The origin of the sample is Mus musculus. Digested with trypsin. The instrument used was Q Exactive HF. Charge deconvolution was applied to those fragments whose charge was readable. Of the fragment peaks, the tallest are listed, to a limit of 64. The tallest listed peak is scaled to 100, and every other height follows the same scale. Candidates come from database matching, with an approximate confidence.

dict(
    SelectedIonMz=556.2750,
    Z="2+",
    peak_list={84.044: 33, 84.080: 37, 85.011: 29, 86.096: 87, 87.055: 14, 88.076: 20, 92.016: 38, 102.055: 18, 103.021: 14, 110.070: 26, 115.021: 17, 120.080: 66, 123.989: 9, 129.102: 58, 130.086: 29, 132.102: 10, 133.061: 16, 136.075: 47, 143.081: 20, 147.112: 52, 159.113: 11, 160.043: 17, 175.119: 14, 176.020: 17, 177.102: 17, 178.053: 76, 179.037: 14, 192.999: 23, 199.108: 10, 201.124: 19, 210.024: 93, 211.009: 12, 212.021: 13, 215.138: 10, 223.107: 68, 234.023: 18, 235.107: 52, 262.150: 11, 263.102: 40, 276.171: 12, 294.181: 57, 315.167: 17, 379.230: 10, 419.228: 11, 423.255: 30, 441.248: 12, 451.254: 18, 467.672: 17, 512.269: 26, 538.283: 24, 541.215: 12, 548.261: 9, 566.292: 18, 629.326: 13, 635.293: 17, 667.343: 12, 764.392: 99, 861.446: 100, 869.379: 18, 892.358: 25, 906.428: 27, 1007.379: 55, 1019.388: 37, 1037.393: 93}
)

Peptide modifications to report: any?
No reportable modification.

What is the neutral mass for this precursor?
It is 1110.535 Da, since (m/z − 1.00728) × 2 gives that value.

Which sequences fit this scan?
SYPPTFGGGTK
Certainty: very strong, 99%

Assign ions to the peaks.
y1 147.11
y5 419.23
y6 566.29
y7 667.34
y8 764.39
y9 861.45
y1-H2O 129.10
y1-NH3 130.09
a2 223.11
immonium K-NH3 84.08
immonium F 120.08
immonium Y 136.08

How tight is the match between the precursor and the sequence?
Referenced to the computed m/z of 556.2746, the error is +0.8 ppm.

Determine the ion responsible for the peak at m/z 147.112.
For m/z 147.112, the assignment is y1: the last residue (K), charge 1+.